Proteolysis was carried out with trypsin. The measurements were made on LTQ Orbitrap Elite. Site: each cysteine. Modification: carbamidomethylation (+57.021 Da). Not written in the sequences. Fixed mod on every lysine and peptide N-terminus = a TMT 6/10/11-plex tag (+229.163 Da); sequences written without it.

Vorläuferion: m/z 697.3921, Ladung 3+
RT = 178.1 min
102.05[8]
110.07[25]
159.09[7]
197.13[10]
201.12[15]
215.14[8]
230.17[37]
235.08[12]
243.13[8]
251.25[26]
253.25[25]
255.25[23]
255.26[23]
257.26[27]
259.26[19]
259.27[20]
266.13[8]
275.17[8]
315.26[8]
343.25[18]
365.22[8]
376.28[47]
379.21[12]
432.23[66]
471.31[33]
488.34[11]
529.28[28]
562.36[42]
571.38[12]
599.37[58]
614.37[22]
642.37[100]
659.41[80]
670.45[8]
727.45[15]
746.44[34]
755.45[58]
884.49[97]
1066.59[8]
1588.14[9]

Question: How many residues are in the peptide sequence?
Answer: 14 amino acid residues.

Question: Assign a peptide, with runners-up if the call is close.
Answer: SDPLLEISM[Oxidation]ISPWK, near certain

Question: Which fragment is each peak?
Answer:
- b4+, 642.37
- b6+, 884.49
- y3+, 659.41
- b2+, 432.23
- b5+, 755.45
- y1+, 376.28
- y2+, 562.36
- intact tag, 230.17
- y4+, 746.44
- b3+, 529.28
- a4+, 614.37
- a5+, 727.45
- int. IS, 201.12
- int. SM[Oxidation], 235.08
- immonium E, 102.05
- int. LE-CO, 215.14
- int. LE, 243.13
- immonium W, 159.09

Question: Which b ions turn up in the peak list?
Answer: b2, b3, b4, b5 and b6.

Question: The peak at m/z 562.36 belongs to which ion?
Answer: The peak at m/z 562.36 is the ion y2+, which here means the last 2 residues (WK), charge 1+.

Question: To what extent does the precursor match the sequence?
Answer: The deviation from the calculated m/z of 697.3918 is +0.5 ppm.